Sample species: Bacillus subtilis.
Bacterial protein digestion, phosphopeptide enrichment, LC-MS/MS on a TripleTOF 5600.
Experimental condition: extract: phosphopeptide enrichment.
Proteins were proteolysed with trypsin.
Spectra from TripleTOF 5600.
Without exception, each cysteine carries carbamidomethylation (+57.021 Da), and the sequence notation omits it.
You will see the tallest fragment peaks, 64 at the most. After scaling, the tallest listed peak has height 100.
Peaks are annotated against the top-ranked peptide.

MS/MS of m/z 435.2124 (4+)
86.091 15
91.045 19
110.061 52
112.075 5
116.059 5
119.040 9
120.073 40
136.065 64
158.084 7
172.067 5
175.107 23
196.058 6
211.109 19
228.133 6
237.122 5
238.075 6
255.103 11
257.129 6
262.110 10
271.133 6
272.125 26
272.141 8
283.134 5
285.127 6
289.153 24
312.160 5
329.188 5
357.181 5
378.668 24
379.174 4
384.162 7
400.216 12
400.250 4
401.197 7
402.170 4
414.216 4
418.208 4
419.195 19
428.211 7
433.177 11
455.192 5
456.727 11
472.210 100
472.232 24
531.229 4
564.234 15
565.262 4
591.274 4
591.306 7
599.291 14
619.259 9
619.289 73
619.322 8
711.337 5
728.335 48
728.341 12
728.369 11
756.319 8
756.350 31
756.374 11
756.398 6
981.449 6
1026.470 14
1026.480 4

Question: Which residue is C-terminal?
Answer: Arginine (R).

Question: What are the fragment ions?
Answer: 599.291 -> y4 | 357.181 -> b3 | 472.210 -> b4 | 619.289 -> b5 | 756.350 -> b6 | 378.668 -> b6(2+) | 428.211 -> b7(2+) | 456.727 -> b8(2+) | 1026.480 -> b9 | 419.195 -> y3-17 | 455.192 -> b4-17 | 329.188 -> a3

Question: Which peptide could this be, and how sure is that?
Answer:
- AREDFHVGNLYFNR (prob. 99%)